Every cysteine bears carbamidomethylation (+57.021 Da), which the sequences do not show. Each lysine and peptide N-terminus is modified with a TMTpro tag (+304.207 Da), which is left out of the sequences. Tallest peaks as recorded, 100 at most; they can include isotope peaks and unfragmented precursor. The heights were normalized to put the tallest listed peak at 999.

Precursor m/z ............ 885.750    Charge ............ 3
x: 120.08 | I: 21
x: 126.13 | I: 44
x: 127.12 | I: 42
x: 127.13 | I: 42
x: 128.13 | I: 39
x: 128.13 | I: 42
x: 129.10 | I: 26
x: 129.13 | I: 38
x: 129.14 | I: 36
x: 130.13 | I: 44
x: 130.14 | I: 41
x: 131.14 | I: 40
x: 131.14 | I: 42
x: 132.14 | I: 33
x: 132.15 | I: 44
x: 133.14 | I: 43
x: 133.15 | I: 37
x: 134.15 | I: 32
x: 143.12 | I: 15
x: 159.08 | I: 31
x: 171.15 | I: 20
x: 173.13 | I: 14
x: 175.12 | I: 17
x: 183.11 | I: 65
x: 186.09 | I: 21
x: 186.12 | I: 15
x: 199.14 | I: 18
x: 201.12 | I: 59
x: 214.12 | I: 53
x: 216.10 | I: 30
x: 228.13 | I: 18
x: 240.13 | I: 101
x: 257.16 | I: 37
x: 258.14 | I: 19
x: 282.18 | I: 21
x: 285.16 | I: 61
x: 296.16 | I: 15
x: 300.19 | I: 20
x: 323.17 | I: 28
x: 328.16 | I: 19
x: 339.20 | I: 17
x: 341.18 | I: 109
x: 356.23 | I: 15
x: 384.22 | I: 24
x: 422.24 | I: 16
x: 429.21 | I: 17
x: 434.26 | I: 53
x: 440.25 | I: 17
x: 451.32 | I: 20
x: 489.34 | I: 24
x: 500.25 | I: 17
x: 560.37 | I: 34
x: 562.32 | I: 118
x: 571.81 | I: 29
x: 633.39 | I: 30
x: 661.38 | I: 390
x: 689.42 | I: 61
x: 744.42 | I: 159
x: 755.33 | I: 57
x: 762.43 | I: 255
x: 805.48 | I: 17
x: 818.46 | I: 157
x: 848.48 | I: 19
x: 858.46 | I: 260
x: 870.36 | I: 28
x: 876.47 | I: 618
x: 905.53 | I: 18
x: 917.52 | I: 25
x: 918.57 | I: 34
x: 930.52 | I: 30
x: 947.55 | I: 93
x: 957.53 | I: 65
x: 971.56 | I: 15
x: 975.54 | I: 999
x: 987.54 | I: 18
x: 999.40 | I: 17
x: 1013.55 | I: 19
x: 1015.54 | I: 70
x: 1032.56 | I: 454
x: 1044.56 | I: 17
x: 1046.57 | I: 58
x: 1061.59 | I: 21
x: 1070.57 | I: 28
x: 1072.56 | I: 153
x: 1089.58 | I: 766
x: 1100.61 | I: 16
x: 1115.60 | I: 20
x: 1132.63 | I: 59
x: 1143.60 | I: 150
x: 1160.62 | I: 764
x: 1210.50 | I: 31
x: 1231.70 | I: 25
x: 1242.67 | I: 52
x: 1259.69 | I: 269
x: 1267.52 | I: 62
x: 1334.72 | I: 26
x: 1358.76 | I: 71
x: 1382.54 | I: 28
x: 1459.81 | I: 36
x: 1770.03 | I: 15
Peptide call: ALAEEVEVQDGPNEDGNMFMR - fairly high
PTMs: only the fixed ones; Theoretical neutral mass: 2654.2277 Da; From protein: Cytochrome c-1 (Cyc1, D3ZFQ8); Residues: 148-168; Neutral mass: 2654.228 Da; Order not shown by the fragments: A1-L2, V8-Q9, P12-N13, G16-M20
Fragment ions: {"175.12": "y1+", "755.33": "y6+", "870.36": "y7+", "999.40": "y8+", "1210.50": "y10+", "1267.52": "y11+", "1382.54": "y12+", "489.34": "b2+", "560.37": "b3+", "689.42": "b4+", "818.46": "b5+", "917.52": "b6+", "1046.57": "b7+", "120.08": "Imm-F", "126.13": "reporter ion", "127.12": "reporter ion", "127.13": "reporter ion", "128.13": "reporter ion", "128.13": "reporter ion", "129.13": "reporter ion", "129.14": "reporter ion", "130.13": "reporter ion", "130.14": "reporter ion", "131.14": "reporter ion", "131.14": "reporter ion", "132.14": "reporter ion", "132.15": "reporter ion", "133.14": "reporter ion", "133.15": "reporter ion", "134.15": "reporter ion"}

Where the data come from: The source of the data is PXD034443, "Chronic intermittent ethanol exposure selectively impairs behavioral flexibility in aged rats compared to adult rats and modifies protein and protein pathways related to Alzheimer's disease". Sample species: Rattus norvegicus. Experimental condition: material: hippocampus; time: young adult (8 weeks old at start); tmt mix: ethanol gavage and water gavage rats; fraction: 8. The proteins had been digested by trypsin. MS/MS acquired on Q Exactive HF.